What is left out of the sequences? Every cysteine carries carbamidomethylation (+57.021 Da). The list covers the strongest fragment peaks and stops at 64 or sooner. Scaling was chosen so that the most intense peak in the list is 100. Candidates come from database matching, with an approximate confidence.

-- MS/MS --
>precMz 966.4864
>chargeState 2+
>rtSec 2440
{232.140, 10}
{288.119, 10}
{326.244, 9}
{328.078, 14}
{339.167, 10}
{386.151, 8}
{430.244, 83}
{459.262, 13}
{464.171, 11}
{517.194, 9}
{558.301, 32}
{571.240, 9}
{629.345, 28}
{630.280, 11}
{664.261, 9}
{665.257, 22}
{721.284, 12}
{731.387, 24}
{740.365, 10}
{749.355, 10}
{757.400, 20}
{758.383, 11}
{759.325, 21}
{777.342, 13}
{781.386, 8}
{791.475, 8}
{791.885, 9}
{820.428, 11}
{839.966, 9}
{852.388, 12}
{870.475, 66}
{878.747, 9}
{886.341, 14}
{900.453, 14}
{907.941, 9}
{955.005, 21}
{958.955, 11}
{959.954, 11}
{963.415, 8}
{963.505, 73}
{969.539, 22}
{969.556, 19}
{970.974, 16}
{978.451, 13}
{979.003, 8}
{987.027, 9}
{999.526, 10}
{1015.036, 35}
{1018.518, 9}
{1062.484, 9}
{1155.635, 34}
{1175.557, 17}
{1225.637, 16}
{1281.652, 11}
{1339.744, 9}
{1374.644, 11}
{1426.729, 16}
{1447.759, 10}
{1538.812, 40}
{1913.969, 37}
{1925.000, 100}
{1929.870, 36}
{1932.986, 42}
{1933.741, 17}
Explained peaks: 430.244: y4; 558.301: y5; 629.345: y6; 757.400: y7; 870.475: y8; 969.556: y9; 1155.635: y10; 464.171: b4; 664.261: b6; 777.342: b7; 963.415: b8; 1062.484: b9; 1175.557: b10; 1374.644: b12; 740.365: y7-17; 1538.812: y14-17; 517.194: b5-18; 759.325: b7-18; 288.119: internal-SAE
Plausible peptides: {"FDNSAEIWVLQAQPASR": "99%"}
Modifications: none | Formula: C86H130N24O27 | Calculated monoisotopic mass: 1930.9537 Da | Explained intensity: 36% | Backbone bonds with an ion: 9 of 16 | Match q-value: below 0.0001 | Protein match: DUF4908 domain-containing protein (CCNA_00546, A0A0H3C730) | Protein positions: 83-99 | Species: Caulobacter vibrioides | Observed mass: 1930.958 Da | Order not shown by the fragments: F1-S4, A5-E6, P14-R17

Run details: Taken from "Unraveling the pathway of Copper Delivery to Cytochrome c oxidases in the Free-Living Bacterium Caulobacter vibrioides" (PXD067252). Species sampled: Caulobacter vibrioides NA1000. The sample: strain: NA1000; material: whole cells. The peptides result from digestion with trypsin. The experiment used timsTOF Pro as its mass spectrometer.